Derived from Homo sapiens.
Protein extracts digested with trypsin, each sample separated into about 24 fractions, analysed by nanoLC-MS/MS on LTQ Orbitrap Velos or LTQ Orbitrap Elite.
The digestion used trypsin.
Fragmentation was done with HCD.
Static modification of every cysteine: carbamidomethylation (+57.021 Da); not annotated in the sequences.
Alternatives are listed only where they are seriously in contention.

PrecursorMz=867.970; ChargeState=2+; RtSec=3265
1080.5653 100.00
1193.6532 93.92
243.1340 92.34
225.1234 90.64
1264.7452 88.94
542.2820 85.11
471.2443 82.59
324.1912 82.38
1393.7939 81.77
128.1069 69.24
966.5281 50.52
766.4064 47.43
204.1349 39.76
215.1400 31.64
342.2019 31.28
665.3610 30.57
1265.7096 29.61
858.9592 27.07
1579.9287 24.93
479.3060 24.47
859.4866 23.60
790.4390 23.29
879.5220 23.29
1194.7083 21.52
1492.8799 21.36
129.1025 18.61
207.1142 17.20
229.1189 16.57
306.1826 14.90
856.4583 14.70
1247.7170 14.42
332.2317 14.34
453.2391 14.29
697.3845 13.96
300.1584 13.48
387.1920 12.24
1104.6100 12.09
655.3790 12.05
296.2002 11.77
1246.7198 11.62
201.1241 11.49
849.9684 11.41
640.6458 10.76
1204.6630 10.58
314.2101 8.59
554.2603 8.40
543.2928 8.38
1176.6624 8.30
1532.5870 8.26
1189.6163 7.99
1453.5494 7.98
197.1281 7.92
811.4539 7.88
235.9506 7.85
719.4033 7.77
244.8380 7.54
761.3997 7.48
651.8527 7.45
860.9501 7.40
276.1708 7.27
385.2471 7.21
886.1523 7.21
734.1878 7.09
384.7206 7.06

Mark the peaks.
204.1349: y2
332.2317: y3
479.3060: y4
665.3610: y6
766.4064: y7
966.5281: y9
1080.5653: y10
1193.6532: y11
243.1340: b2
342.2019: b3
471.2443: b4
542.2820: b5
129.1025: y1-H2O
225.1234: b2-H2O
324.1912: b3-H2O
453.2391: b4-H2O
128.1069: a1
215.1400: a2
314.2101: a3
858.9592: precursor-H2O^2
201.1241: internal-SL
229.1189: internal-VE
276.1708: internal-FK

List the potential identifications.
(+42.01)-LSVEALNSLTGEFKGK (confidence 0.99)

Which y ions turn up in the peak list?
y2, y3, y4, y6, y7, y9, y10 and y11.

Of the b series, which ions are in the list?
b2, b3, b4 and b5.

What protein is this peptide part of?
Creatine kinase M-type (CKM, P06732), residues 157 to 172.